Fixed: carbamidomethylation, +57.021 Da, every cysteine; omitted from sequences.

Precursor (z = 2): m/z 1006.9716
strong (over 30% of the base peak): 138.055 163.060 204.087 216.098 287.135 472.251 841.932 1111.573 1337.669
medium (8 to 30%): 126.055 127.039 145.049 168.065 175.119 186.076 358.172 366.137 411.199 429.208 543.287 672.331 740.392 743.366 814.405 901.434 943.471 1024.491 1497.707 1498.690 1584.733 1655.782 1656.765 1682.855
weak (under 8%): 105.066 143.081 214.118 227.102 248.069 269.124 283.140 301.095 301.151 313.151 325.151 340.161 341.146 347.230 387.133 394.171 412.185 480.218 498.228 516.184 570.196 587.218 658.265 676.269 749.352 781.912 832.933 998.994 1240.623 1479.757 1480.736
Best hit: SQAAASCPEPLSAAEAPAER - confident
Mods: only the fixed ones | Error: +0.9 ppm | Explained intensity: 55% | Bonds covered: 15 of 19 | From protein: Transmembrane protein 229A (Tmem229a, B9EJI9) | Protein's organism: Mus musculus | Neutral mass: 2011.929 Da
Marked peaks: internal AA = 143.081; y1 = 175.119; internal AAA = 214.118; b2 = 216.098; internal PE = 227.102; internal SC = 248.069; b3-H2O = 269.124; b3 = 287.135; internal AAAS = 301.151; b4-H2O = 340.161; b4-NH3 = 341.146; b4 = 358.172; internal CPE = 387.133; b5-H2O = 411.199; b5-NH3 = 412.185; b5 = 429.208; y4 = 472.251; b6-H2O = 498.228; y5 = 543.287; b7-H2O = 658.265; y6 = 672.331; b7 = 676.269; y7 = 743.366; y14^2+ = 749.352; y8 = 814.405; y9 = 901.434; y11 = 1111.573; y12 = 1240.623; y13 = 1337.669; y14 = 1497.707; y15 = 1584.733; y16 = 1655.782

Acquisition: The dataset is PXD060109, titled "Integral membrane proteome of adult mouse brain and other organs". organism=Mus musculus. Experimental condition: genotype: wild type; material: kidney; extract: integral membrane fraction (carbonate-extracted); time: adult. Digestion of the proteins employed trypsin.